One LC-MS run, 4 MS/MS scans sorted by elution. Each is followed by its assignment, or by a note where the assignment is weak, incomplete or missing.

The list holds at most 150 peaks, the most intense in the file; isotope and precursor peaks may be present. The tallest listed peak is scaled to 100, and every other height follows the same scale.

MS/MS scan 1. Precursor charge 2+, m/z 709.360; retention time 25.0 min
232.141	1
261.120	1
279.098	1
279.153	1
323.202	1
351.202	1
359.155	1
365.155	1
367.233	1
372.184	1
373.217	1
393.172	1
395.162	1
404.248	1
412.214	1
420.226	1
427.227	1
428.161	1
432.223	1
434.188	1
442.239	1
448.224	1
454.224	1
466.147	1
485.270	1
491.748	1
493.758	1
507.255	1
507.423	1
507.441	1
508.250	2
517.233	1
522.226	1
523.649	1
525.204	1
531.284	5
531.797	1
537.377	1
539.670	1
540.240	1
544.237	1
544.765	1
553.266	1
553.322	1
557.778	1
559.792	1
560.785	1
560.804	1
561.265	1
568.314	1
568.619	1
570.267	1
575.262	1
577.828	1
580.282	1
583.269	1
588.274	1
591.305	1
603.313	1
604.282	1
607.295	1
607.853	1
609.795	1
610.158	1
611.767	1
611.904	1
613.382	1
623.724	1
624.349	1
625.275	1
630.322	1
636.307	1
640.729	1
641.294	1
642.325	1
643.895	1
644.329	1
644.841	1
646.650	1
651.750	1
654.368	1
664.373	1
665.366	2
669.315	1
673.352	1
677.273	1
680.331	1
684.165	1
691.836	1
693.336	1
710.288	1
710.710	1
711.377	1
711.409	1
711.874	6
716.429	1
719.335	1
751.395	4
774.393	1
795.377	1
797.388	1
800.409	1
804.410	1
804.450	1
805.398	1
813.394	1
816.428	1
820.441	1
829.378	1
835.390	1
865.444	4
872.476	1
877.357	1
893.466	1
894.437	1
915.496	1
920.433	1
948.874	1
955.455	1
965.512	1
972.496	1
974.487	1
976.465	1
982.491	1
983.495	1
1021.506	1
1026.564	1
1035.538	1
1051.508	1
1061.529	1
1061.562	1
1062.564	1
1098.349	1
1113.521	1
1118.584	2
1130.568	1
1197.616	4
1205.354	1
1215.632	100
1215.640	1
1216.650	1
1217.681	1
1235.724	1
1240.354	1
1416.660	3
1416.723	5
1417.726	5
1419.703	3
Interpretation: MAPGPVNSPYVASK
P(correct): 90%
Runners-up: none
Chemical formula: C63H100N16O19S; Theoretical neutral mass: 1416.7071 Da; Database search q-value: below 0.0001; Stretches of unproven order: M1-A2, P5-V6, P9-Y10, A12-K14
Peak assignments: 351.20 internal-PGPV | 404.25 y4 | 531.28 y10++ | 559.79 y11++ | 664.37 y6 | 751.40 y7 | 865.44 y8 | 1061.56 y10 | 1062.56 y10 M+1 | 1113.52 b11 | 1118.58 y11 | 1197.62 y12-H2O | 1215.63 y12

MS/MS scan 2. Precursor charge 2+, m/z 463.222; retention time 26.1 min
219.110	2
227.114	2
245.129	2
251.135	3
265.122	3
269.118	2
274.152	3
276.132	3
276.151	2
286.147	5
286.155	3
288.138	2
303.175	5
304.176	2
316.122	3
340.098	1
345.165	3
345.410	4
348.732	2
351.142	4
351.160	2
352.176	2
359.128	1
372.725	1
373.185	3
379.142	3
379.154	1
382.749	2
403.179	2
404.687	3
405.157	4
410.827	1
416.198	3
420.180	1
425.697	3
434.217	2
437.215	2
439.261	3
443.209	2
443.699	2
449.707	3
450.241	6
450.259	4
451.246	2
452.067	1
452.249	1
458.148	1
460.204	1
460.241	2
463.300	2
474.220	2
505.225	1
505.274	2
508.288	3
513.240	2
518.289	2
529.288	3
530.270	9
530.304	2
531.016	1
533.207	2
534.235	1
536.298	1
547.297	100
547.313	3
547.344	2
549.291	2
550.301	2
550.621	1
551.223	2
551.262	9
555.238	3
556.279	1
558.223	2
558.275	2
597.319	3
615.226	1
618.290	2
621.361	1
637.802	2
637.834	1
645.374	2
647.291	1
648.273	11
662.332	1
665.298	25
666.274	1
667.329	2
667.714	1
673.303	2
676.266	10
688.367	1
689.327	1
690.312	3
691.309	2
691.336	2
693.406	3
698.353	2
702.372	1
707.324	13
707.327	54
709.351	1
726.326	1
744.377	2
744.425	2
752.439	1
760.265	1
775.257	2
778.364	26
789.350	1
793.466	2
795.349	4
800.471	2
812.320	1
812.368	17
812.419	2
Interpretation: FAC(+57.02)PFQR
P(correct): 98%
Runners-up: none
Chemical formula: C42H60N12O10S; Theoretical neutral mass: 924.4276 Da; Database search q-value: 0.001; Stretches of unproven order: Q6-R7
Peak assignments: 219.11 b2 | 245.13 internal-PF | 274.15 y4++ | 276.13 internal-FQ | 286.15 y2-NH3 | 303.18 y2 | 304.18 y2 M+1 | 373.19 internal-PFQ | 379.14 b3 | 405.16 internal-C(+57.02)PF | 450.24 y3 | 451.25 y3 M+1 | 452.25 y3 M+2 | 529.29 y4-H2O | 530.27 y4-NH3 | 547.30 y4 | 707.33 y5 | 778.36 y6

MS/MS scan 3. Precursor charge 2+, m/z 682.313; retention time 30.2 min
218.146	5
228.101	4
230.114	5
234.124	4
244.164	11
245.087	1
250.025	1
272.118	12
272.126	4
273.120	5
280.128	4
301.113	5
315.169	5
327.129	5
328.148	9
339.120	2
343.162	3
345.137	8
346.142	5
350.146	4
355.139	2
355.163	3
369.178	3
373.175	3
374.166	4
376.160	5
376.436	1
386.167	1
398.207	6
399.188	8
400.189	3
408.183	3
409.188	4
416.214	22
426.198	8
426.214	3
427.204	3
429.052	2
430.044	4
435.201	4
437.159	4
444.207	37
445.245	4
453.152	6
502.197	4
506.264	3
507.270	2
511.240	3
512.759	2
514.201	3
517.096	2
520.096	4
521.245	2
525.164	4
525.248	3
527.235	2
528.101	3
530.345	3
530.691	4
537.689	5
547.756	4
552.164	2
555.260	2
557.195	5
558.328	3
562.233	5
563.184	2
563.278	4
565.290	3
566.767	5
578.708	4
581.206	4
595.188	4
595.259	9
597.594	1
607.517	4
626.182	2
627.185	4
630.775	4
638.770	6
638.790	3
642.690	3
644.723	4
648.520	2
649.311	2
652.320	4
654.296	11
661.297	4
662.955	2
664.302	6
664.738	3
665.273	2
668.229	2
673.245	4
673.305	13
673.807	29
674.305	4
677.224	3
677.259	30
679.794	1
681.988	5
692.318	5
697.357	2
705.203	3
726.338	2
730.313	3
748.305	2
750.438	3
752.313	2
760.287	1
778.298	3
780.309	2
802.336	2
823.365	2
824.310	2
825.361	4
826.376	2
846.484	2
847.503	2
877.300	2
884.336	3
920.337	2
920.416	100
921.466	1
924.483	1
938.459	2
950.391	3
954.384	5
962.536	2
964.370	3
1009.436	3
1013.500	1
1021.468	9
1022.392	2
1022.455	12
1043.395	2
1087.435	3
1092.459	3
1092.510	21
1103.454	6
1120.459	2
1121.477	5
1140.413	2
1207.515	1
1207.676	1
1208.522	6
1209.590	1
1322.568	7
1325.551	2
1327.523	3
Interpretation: GVDATPMEGFDPK
P(correct): 99%
Runners-up: none
Chemical formula: C59H90N14O21S; Theoretical neutral mass: 1362.6126 Da; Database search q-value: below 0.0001; Stretches of unproven order: G1-V2, F10-D11, P12-K13
Peak assignments: 244.16 y2 | 272.13 b3 | 315.17 a4 | 343.16 b4 | 416.21 a5 | 426.20 b5-H2O | 427.20 b5-H2O M+1 | 444.21 b5 | 506.26 y4 | 507.27 y4 M+1 | 511.24 y9++ | 562.23 internal-PMEGF | 563.28 y5 | 595.26 y11-H2O++ | 654.30 b7-H2O | 673.31 precursor-H2O++ | 673.81 precursor-NH3++ | 674.31 precursor-NH3++ M+1 | 677.26 internal-PMEGFD | 692.32 y6 | 823.37 y7 | 920.42 y8 | 1021.47 y9 | 1092.46 a11 | 1092.51 y10 | 1120.46 b11 | 1207.52 y11

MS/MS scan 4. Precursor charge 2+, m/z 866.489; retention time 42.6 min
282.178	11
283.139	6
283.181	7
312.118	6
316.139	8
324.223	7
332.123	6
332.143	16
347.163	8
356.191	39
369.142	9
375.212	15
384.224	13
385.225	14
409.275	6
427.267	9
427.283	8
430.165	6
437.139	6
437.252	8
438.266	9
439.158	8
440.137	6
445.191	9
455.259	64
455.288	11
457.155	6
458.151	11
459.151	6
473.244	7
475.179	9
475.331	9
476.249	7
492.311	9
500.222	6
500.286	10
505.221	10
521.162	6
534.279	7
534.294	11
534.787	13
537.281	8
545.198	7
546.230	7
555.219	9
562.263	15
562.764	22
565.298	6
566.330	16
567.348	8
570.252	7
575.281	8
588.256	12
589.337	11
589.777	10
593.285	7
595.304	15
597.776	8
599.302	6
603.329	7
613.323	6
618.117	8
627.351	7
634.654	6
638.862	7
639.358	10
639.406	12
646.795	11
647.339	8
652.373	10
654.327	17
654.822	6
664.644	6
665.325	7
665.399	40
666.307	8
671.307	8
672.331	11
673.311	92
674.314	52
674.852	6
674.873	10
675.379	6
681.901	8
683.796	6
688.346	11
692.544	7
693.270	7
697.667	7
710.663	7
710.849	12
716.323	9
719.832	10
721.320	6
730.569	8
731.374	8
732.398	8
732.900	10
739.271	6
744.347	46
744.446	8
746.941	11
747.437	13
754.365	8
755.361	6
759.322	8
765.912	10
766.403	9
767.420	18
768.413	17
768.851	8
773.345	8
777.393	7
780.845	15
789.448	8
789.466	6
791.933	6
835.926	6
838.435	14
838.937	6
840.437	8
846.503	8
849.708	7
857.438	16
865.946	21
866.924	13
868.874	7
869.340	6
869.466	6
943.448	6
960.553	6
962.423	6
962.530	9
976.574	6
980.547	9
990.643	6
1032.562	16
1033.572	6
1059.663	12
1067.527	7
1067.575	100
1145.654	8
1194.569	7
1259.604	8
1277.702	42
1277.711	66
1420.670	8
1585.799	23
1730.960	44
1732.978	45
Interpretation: VVAGGAPLPLIAPANDQ(+0.98)K
P(correct): 65%
Runners-up: VVAGGAPLPLIAPAN(+0.98)DQK (confidence 20%)
Positional isomers that this scan does not fully resolve.
Peak assignments for the first candidate: 283.14 internal-PAN | 384.22 b5 | 427.27 a6 | 437.25 b6-H2O | 455.26 b6 | 505.22 y4 | 534.29 y10++ | 639.36 y12++ | 665.40 b8 | 673.31 y6 | 674.31 y6 M+1 | 674.87 y13++ | 675.38 y13++ M+1 | 744.35 y7 | 744.45 b9-H2O | 767.42 y16++ | 857.44 y8 | 1059.66 b12 | 1067.58 y10 | 1277.71 y12

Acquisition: The sample analysed here came from Caulobacter vibrioides NA1000. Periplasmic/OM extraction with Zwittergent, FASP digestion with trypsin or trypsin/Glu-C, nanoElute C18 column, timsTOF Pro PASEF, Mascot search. Experimental condition: strain: NA1000; medium: PYE. The protease used was trypsin. Measured on timsTOF Pro.